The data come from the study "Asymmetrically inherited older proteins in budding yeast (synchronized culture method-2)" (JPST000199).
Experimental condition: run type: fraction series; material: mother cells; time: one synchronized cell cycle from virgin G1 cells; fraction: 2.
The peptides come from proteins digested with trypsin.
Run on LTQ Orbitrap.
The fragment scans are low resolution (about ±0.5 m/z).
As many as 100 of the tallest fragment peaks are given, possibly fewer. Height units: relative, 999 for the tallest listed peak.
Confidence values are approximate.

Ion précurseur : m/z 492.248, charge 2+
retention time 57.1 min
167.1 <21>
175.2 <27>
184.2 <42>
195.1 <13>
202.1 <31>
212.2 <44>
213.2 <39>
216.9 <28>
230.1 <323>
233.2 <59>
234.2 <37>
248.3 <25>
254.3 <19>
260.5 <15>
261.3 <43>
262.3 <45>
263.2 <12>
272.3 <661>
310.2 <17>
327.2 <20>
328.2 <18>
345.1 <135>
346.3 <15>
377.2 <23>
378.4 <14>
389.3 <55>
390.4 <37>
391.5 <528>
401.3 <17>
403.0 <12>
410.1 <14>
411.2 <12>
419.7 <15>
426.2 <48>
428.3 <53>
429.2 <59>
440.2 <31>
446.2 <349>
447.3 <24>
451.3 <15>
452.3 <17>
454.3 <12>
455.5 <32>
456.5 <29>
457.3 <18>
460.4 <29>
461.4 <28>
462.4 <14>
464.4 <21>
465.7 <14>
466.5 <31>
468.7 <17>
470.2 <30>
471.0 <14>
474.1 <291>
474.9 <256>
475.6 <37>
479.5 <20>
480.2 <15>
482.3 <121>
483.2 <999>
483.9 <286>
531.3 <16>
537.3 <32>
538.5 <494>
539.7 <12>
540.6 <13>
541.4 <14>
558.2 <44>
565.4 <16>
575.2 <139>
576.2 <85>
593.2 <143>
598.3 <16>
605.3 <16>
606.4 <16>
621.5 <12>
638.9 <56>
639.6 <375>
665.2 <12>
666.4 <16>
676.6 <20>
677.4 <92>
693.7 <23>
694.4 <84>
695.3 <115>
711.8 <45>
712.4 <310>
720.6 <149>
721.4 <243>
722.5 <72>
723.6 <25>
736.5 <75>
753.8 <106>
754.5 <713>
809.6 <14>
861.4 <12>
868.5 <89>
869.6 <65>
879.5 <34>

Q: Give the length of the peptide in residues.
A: Peptide length = 8 residues.

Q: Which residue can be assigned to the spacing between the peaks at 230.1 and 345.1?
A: The residue mass of aspartate (D) is 115.0, which matches the gap of 115.0.

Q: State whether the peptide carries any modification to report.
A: Yes. The peptide carries the following: a heavy SILAC label on R8.

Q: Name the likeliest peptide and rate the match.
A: NDDTFLPR(+6) - 99%

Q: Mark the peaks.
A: 391.5 = y3; 538.5 = y4; 639.6 = y5; 754.5 = y6; 230.1 = b2; 345.1 = b3; 446.2 = b4; 593.2 = b5; 736.5 = y6-H2O; 212.2 = b2-H2O; 327.2 = b3-H2O; 429.2 = b4-NH3; 575.2 = b5-H2O; 202.1 = a2; 483.2 = prec-H2O²⁺; 447.3 = b4 iso1

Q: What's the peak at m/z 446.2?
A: m/z 446.2 is b4: the first 4 residues (NDDT), charge 1+.

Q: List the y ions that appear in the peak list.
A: y3, y4, y5 and y6.